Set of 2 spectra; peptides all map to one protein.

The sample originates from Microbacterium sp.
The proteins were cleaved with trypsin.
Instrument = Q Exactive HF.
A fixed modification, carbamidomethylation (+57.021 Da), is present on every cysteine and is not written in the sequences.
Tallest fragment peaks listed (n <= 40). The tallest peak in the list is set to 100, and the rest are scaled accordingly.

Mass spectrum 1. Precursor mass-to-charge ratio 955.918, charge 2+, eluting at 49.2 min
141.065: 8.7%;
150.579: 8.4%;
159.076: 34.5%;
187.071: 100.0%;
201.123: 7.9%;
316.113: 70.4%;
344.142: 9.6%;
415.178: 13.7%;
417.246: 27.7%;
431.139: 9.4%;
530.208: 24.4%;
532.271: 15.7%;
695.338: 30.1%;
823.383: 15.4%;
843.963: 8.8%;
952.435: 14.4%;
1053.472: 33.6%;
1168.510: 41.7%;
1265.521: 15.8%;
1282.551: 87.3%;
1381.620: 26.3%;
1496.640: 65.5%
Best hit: GEEVDVNDTEQYDNGVK 99%
Matched peaks:
141.065: 8.7% ?;
150.579: 8.4% ?;
159.076: 34.5% a2;
187.071: 100.0% b2;
201.123: 7.9% ?;
316.113: 70.4% b3;
344.142: 9.6% internal EVD;
415.178: 13.7% b4;
417.246: 27.7% y4;
431.139: 9.4% ?;
530.208: 24.4% b5;
532.271: 15.7% y5;
695.338: 30.1% y6;
823.383: 15.4% ?;
843.963: 8.8% ?;
952.435: 14.4% y8;
1053.472: 33.6% ?;
1168.510: 41.7% y10;
1265.521: 15.8% y11-NH3;
1282.551: 87.3% y11;
1381.620: 26.3% y12;
1496.640: 65.5% y13

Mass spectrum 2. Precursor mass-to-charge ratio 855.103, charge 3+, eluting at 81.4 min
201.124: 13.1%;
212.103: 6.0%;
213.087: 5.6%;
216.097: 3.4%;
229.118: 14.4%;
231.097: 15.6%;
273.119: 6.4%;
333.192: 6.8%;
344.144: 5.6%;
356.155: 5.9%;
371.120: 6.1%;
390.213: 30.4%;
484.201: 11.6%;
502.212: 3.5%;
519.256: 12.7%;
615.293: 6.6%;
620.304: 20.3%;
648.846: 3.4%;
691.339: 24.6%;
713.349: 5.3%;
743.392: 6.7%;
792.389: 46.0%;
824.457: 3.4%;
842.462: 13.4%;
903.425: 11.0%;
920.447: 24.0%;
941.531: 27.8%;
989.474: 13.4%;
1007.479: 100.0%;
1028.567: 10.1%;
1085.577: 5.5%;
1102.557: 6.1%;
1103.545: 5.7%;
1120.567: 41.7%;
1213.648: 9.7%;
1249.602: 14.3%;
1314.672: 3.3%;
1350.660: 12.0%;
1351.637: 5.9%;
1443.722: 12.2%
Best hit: IDDGTLKVVSGQTEISQTATEGWK 99%
Matched peaks:
201.124: 13.1% a2;
212.103: 6.0% ?;
213.087: 5.6% internal TE-H2O;
216.097: 3.4% internal SQ;
229.118: 14.4% b2;
231.097: 15.6% internal TE;
273.119: 6.4% internal SGQ;
333.192: 6.8% y2;
344.144: 5.6% b3;
356.155: 5.9% ?;
371.120: 6.1% ?;
390.213: 30.4% y3;
484.201: 11.6% b5-H2O;
502.212: 3.5% b5;
519.256: 12.7% y4;
615.293: 6.6% b6;
620.304: 20.3% y5;
648.846: 3.4% b13-H2O^2+;
691.339: 24.6% y6;
713.349: 5.3% ?;
743.392: 6.7% b7;
792.389: 46.0% y7;
824.457: 3.4% b8-H2O;
842.462: 13.4% b8;
903.425: 11.0% y8-NH3;
920.447: 24.0% y8;
941.531: 27.8% b9;
989.474: 13.4% y9-H2O;
1007.479: 100.0% y9;
1028.567: 10.1% b10;
1085.577: 5.5% b11;
1102.557: 6.1% y10-H2O;
1103.545: 5.7% y10-NH3;
1120.567: 41.7% y10;
1213.648: 9.7% b12;
1249.602: 14.3% y11;
1314.672: 3.3% b13;
1350.660: 12.0% y12;
1351.637: 5.9% ?;
1443.722: 12.2% b14

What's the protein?
Sugar ABC transporter substrate-binding protein (xylF, A0A4Y4BA09, Microbacterium maritypicum).

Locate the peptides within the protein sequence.
IDDGTLKVVSGQTEISQTATEGWK (205-228), GEEVDVNDTEQYDNGVK (320-336).

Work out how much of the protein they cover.
The peptides include 41 of the 371 residues of the protein (11%).